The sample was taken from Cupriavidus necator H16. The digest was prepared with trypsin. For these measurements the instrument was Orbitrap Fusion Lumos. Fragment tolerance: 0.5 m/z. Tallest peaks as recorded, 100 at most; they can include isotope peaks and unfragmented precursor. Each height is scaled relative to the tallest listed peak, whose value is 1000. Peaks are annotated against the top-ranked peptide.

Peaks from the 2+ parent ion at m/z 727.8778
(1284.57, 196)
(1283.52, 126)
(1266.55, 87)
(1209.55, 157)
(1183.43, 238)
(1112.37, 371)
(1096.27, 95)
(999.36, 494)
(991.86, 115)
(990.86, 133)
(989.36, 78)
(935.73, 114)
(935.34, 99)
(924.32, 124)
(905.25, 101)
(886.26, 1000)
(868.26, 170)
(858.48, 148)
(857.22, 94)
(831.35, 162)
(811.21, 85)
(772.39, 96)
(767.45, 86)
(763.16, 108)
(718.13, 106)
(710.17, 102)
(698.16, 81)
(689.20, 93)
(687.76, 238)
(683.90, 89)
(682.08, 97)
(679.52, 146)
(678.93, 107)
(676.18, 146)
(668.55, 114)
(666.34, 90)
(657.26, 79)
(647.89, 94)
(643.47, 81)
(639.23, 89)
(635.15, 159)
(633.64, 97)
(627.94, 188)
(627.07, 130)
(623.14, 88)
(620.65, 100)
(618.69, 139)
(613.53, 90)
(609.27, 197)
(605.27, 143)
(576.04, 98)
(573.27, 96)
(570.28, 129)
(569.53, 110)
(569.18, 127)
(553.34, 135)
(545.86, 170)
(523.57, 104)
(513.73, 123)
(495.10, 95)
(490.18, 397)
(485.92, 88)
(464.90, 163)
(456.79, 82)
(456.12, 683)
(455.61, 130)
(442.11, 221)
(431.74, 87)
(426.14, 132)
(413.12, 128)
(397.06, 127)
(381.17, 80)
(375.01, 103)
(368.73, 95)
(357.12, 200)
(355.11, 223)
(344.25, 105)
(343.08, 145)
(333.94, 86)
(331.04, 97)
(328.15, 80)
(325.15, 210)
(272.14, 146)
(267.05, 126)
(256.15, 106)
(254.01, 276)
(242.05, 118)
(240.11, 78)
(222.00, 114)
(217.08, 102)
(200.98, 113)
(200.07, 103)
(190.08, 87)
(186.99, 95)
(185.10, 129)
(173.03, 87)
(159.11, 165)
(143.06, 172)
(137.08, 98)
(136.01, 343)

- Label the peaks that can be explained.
  490.18 (y(5)); 627.07 (y(6)); 698.16 (y(7)); 886.26 (y(9)); 999.36 (y(10)); 1112.37 (y(11)); 1183.43 (y(12)); 1284.57 (y(13)); 272.14 (b(3)); 343.08 (b(4)); 456.12 (b(5)); 569.18 (b(6)); 186.99 (y(2)-H2O); 375.01 (y(4)-H2O); 868.26 (y(9)-H2O); 1266.55 (y(13)-H2O); 254.01 (b(3)-H2O); 325.15 (b(4)-H2O); 143.06 (a(2))

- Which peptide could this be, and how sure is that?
  AVTALLSTAHPTSEG
Confidence in the match: almost certain, 99%
Alternatives: none

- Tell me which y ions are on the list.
  y5, y6, y7, y9, y10, y11, y12 and y13.

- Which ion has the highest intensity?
  m/z 886.26 is labelled y(9), which refers to the last 9 residues (STAHPTSEG), charge 1+.

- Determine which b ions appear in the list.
  b3, b4, b5 and b6.